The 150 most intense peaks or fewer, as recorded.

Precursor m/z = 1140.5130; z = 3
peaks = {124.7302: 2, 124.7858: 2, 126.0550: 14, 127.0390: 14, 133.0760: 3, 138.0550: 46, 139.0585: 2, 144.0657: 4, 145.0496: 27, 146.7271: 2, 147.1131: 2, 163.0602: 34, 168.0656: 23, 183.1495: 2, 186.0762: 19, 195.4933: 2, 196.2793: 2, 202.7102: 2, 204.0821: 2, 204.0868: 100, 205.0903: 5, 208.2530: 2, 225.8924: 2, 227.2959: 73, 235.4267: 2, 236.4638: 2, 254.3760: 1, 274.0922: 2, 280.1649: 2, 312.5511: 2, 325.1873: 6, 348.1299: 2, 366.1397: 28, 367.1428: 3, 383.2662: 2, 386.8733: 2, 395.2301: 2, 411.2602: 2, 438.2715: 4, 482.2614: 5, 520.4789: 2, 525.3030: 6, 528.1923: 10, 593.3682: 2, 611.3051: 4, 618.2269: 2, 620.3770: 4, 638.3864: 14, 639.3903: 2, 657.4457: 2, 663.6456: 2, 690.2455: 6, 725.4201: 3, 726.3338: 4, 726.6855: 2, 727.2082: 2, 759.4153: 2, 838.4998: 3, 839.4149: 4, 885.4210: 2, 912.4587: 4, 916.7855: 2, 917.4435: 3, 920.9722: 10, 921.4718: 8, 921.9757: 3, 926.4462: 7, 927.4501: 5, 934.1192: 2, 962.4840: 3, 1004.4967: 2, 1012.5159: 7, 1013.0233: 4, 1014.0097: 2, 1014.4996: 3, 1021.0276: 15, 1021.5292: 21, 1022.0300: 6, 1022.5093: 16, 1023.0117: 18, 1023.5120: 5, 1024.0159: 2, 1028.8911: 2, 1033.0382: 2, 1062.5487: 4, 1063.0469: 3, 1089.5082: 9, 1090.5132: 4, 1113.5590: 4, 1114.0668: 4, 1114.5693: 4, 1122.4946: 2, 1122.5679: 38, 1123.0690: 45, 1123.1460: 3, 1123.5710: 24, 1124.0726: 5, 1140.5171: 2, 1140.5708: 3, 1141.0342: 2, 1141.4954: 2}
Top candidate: LSPINISLNYSLDESTFK, carrying an N-glycan of composition HexNAc2Hex6 (+1378.476 Da) at an undetermined site - 90%
Labelled peaks: y1 (147.1131); y3 (395.2301); y4 (482.2614); y5 (611.3051); y6 (726.3338); y7 (839.4149); y8 (926.4462); y9 (1089.5082); y16++ (920.9722); b4 (411.2602); b5 (525.3030); b6 (638.3864); b7 (725.4201); b8 (838.4998); y16-NH3++ (912.4587); b3-H2O (280.1649); b6-H2O (620.3770); a4 (383.2662); ox HexNAc fragment (138.0550); ox HexNAc fragment (144.0657); ox HexNAc-2H2O (168.0656); ox HexNAc-H2O (186.0762); ox HexNAc (204.0868); ox HexHexNAc (366.1397); ox Hex2HexNAc (528.1923); Y0++ (1021.0276); Y1++ (1122.5679); p+++ (1140.5171); internal-PIN (325.1873); internal-PINI (438.2715); ox HexNAc fragment isotope (139.0585); ox HexNAc isotope (205.0903); ox HexHexNAc isotope (367.1428); b6 isotope (639.3903); y16++ isotope (921.4718); y16++ 2nd isotope (921.9757); y8 isotope (927.4501); Y0++ isotope (1021.5292); Y0++ 2nd isotope (1022.0300); y9 isotope (1090.5132); Y1++ isotope (1123.0690); Y1++ 2nd isotope (1123.5710); Y1++ 3rd isotope (1124.0726)

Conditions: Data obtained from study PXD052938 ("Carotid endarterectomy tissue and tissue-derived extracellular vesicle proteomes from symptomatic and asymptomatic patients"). Biological source: Homo sapiens. The proteins underwent trypsin digestion. The spectra come from Orbitrap Exploris 480, and fragmentation was by HCD.